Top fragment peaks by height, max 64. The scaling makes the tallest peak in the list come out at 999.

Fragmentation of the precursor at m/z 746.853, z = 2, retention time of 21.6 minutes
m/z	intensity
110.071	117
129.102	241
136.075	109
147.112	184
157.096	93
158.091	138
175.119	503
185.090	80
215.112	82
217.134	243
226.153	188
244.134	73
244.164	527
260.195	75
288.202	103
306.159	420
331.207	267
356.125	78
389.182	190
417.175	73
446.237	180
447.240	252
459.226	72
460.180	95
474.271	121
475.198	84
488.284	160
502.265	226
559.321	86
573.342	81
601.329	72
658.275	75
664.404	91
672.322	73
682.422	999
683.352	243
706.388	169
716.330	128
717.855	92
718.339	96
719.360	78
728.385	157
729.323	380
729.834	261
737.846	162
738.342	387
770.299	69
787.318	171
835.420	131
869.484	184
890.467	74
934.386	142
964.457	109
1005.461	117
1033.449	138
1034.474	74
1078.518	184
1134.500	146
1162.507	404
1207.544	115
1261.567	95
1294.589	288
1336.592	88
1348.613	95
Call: (ac)-RSENEEFVEVGR
Est. probability: 0.80
Next best: something else, 0.20
Marked peaks: {"175.119": "y1", "331.207": "y3", "559.321": "y5", "706.388": "y6", "835.420": "y7", "964.457": "y8", "1078.518": "y9", "1207.544": "y10", "1294.589": "y11", "658.275": "b5", "787.318": "b6", "934.386": "b7", "1033.449": "b8", "1162.507": "b9", "1261.567": "b10", "158.091": "y1-NH3", "215.112": "y2-NH3", "770.299": "b6-NH3", "1005.461": "a8", "1134.500": "a9", "737.846": "precursor-H2O^2", "738.342": "precursor-NH3^2"}

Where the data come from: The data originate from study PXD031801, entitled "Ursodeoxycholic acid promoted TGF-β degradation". The origin of the sample is Mus musculus. The peptides come from proteins digested with trypsin. Acquisition: HCD on Orbitrap Fusion Lumos.